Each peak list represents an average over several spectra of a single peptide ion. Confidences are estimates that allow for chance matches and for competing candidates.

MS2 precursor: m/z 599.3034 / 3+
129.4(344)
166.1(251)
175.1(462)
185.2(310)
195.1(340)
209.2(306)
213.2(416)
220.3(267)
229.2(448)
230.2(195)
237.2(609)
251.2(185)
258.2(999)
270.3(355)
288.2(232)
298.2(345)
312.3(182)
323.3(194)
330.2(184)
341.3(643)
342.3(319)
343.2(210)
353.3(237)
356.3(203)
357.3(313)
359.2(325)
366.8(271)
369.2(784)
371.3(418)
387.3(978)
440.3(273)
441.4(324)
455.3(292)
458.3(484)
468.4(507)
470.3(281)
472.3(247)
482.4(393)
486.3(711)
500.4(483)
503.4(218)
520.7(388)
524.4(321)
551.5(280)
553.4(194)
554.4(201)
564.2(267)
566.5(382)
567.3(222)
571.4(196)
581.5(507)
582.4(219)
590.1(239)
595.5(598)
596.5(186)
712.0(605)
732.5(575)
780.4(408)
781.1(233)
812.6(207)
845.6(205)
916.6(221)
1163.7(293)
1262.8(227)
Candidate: VHHC[+57.0215]VSC[+57.0215]AIHAHIVR - 0.99
PTMs: carbamidomethylation on C4 and carbamidomethylation on C7 | Chemical formula: C76H122N28O19S2 | Monoisotopic mass: 1794.8882 Da | Intensity explained: 36% | Bonds covered: 12 of 14 | Residues whose order the peaks leave open: S6-C7, I13-V14
Marked peaks: 175.1 y1 +R | 387.3 y3 +IV | 524.4 y4 +H | 595.5 y5 +A | 298.2 y5^2+ | 732.5 y6 +H | 366.8 y6^2+ | 845.6 y7 +I | 916.6 y8 +A | 1163.7 y10 +SC[+57.0215] | 1262.8 y11 +V | 712.0 y12^2+ +C[+57.0215] | 780.4 y13^2+ +H | 520.7 y13^3+ | 566.5 y14^3+ +H | 237.2 b2 +VH | 369.2 y3-H2O | 209.2 a2 | 596.5 y5 iso1

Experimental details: Taxonomy: Zea mays. The experiment used HCD for fragmentation. Expect fragment mass errors of up to 0.5 m/z.